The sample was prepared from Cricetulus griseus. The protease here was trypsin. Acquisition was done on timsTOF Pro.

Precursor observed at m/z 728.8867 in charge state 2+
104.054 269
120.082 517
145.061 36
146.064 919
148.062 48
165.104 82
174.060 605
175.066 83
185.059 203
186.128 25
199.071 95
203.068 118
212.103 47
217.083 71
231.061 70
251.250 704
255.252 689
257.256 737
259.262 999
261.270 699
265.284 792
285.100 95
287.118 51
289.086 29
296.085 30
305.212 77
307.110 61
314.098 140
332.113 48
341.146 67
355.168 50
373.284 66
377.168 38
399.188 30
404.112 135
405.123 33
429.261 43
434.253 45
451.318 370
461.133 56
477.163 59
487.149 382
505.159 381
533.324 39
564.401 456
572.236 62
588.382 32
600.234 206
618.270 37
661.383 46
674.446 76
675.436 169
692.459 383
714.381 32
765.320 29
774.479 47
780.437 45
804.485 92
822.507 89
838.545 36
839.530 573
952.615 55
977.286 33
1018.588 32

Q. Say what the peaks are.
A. 104.054 is immonium M | 120.082 is immonium F | 146.064 is a1 | 174.060 is b1 | 199.071 is int(DT-H2O) | 203.068 is int(DD-CO) | 217.083 is int(DT) | 231.061 is int(DD) | 289.086 is b2 | 305.212 is whole tag | 404.112 is b3 | 451.318 is y1 | 477.163 is a4 | 487.149 is b4-H2O | 505.159 is b4 | 564.401 is y2 | 600.234 is b5-H2O | 675.436 is y3-NH3 | 692.459 is y3 | 765.320 is b6 | 822.507 is y4-NH3 | 839.530 is y4 | 952.615 is y5

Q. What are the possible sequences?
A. (ac)-MDDTLFQLK(tmtpro) (99%)

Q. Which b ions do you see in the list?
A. b1, b2, b3, b4 and b6.

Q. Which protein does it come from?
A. Charged multivesicular body protein 1a (Chmp1a, A0A9J7FR95), residues 61 to 69.